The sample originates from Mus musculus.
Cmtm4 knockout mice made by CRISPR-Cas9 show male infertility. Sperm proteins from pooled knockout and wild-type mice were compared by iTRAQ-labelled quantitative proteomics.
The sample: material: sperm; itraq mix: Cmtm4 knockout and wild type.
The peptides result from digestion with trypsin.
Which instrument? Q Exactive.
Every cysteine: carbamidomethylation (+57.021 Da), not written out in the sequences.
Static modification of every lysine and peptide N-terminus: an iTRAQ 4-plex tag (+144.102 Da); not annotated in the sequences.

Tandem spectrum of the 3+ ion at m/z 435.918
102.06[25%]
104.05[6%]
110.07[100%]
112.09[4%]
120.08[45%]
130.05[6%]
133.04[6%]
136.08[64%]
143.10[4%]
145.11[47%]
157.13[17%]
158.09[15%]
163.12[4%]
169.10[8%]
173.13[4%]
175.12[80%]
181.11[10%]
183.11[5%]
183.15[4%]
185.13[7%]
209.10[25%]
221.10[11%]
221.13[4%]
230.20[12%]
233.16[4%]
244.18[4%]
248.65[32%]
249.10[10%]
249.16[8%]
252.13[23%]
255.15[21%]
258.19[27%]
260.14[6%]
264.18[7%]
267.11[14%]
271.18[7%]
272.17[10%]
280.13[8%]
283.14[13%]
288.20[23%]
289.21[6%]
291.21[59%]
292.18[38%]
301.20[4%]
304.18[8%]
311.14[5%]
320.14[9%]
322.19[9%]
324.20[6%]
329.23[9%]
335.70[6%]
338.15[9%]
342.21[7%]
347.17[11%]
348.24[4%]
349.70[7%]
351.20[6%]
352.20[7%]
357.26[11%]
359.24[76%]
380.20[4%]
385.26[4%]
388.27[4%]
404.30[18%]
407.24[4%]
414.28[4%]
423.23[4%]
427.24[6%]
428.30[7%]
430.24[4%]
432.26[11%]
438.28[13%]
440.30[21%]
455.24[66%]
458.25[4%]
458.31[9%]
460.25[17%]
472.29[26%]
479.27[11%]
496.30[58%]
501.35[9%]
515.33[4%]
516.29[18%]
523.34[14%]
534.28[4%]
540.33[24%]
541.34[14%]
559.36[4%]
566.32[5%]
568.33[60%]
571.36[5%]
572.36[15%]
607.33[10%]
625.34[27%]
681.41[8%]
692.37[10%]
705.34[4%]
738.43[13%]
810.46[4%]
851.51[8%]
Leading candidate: FYLLEHAIR (high, 99%)
Modified residues: only the fixed ones; Calculated monoisotopic mass: 1304.7363 Da; Share of listed intensity explained: 63%; Bond coverage: 8 of 8; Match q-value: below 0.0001; Measured neutral mass: 1304.732 Da
Peak identities: imm. E (102.06) | imm. H (110.07) | imm. R-NH3 (112.09) | imm. F (120.08) | imm. Y (136.08) | whole tag (145.11) | internal-AI-CO (157.13) | y1-NH3 (158.09) | y1 (175.12) | internal-HA-CO (181.11) | internal-AI (185.13) | internal-HA (209.10) | y4++ (248.65) | internal-EH-H2O (249.10) | a1 (264.18) | internal-EH (267.11) | y2-NH3 (271.18) | y2 (288.20) | b1 (292.18) | internal-EHA-H2O (320.14) | internal-HAI (322.19) | internal-EHA (338.15) | y3-NH3 (342.21) | y3 (359.24) | internal-LEH (380.20) | a2 (427.24) | prec-NH3+++ (430.24) | b2 (455.24) | y4-NH3 (479.27) | y4 (496.30) | a3 (540.33) | b8++ (566.32) | b3 (568.33) | y5-H2O (607.33) | y5 (625.34) | b4 (681.41) | y6 (738.43) | b5 (810.46) | y7 (851.51)